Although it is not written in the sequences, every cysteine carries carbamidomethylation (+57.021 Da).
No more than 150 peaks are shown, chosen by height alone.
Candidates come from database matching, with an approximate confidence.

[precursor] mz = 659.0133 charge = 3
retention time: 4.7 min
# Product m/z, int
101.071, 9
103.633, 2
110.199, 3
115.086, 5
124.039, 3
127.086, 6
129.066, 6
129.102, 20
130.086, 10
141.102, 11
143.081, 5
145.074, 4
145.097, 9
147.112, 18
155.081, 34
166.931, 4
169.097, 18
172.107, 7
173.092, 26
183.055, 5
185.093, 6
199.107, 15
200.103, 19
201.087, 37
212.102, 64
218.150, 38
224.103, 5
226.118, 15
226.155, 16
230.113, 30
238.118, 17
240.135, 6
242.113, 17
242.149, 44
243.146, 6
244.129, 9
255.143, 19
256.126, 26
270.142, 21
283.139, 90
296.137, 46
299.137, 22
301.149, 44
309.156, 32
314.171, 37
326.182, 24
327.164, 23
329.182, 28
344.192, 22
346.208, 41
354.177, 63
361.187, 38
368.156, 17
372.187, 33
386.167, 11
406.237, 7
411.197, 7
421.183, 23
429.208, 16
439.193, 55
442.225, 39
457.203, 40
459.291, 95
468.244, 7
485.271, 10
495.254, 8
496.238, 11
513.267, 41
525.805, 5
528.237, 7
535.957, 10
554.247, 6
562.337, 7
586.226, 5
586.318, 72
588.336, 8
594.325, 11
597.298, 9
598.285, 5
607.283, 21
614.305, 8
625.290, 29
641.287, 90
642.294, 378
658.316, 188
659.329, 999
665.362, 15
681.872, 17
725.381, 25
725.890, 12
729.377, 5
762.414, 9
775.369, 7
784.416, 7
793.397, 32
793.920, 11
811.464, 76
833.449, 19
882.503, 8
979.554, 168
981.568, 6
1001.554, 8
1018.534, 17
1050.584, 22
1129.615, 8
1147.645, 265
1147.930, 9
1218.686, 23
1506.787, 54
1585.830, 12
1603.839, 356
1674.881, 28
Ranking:
* GATAAPGSGSAPAPAPKPEAAAK - very high
Mods: none
Formula: C85H139N25O29
Calculated mass: 1974.0171 Da
Bond coverage: 17 of 22
Neutral mass: 1974.018 Da
What each peak is:
* 101.071 = a2+
* 115.086 = internal-AA-CO
* 127.086 = internal-PG-CO
* 129.066 = b2+
* 129.102 = y1-H2O+
* 130.086 = y1-NH3+
* 141.102 = internal-AP-CO
* 143.081 = internal-AA
* 145.097 = y3++
* 147.112 = y1+
* 155.081 = internal-PG
* 169.097 = internal-AP
* 173.092 = internal-AT
* 201.087 = internal-EA
* 212.102 = b3-H2O+
* 218.150 = y2+
* 224.103 = internal-PGS-H2O
* 226.118 = internal-APG
* 226.155 = internal-PK
* 230.113 = b3+
* 238.118 = internal-SAP-H2O
* 240.135 = internal-AAP
* 242.113 = internal-PGS
* 244.129 = internal-ATA
* 256.126 = internal-SAP
* 283.139 = b4-H2O+
* 301.149 = b4+
* 327.164 = internal-SAPA
* 344.192 = a5+
* 354.177 = b5-H2O+
* 372.187 = b5+
* 386.167 = internal-PGSGS
* 406.237 = y8++
* 457.203 = internal-PGSGSA
* 525.805 = y11++
* 562.337 = internal-PAPAPK
* 586.318 = y6+
* 594.325 = internal-PKPEAA
* 681.872 = y15++
* 725.381 = y16++
* 811.464 = y8+
* 882.503 = y9+
* 979.554 = y10+
* 1050.584 = y11+
* 1147.645 = y12+
* 1218.686 = y13+
* 1506.787 = y17+
* 1585.830 = y18-H2O+
* 1603.839 = y18+
* 1674.881 = y19+

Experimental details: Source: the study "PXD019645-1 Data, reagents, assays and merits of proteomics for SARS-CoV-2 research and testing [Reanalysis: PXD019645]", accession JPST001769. The data also served to build spectral libraries for DIA and PRM assays of SARS-CoV-2 proteins. The peptides come from proteins digested with trypsin. MS/MS acquired on Orbitrap Fusion Lumos.